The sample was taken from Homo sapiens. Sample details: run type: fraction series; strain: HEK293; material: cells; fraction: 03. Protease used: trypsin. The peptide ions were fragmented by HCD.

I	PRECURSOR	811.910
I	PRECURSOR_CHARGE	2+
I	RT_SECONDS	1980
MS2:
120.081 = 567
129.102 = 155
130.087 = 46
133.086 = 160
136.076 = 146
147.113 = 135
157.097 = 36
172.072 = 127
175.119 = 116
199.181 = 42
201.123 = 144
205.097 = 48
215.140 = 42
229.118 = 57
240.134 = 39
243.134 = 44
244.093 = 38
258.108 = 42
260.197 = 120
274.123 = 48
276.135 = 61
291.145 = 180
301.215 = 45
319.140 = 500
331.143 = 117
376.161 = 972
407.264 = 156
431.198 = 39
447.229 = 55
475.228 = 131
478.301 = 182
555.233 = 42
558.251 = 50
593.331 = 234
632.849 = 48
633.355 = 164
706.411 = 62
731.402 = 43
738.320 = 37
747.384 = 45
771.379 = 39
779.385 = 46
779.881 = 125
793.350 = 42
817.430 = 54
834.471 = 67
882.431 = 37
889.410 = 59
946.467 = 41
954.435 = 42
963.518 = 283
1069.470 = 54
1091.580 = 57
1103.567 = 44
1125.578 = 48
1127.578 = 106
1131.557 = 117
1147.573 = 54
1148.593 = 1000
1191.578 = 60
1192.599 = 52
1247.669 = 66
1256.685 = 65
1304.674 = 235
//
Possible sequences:
1. [Carbamyl]-GAFGVGQEQIDAFLK (99%)
Molecular formula: C73H111N19O23; Intensity explained: 71%; Bonds covered: 13 of 14; Protein: CCR4-NOT transcription complex subunit 1 (CNOT1, A5YKK6); Location: 194-208; Taxon: Homo sapiens; Order not shown by the fragments: G1-A2
Annotated peaks: 120.08 [imm. F], 129.10 [y1-H2O], 130.09 [y1-NH3], 147.11 [y1], 157.10 [internal GV], 172.07 [b2], 201.12 [internal ID-CO], 205.10 [internal FG], 229.12 [internal ID], 258.11 [internal QE], 260.20 [y2], 276.14 [internal AFG], 291.15 [a3], 319.14 [b3], 376.16 [b4], 407.26 [y3], 475.23 [b5], 478.30 [y4], 593.33 [y5], 706.41 [y6], 834.47 [y7], 963.52 [y8], 1091.58 [y9], 1131.56 [y10-NH3], 1148.59 [y10], 1247.67 [y11], 1304.67 [y12]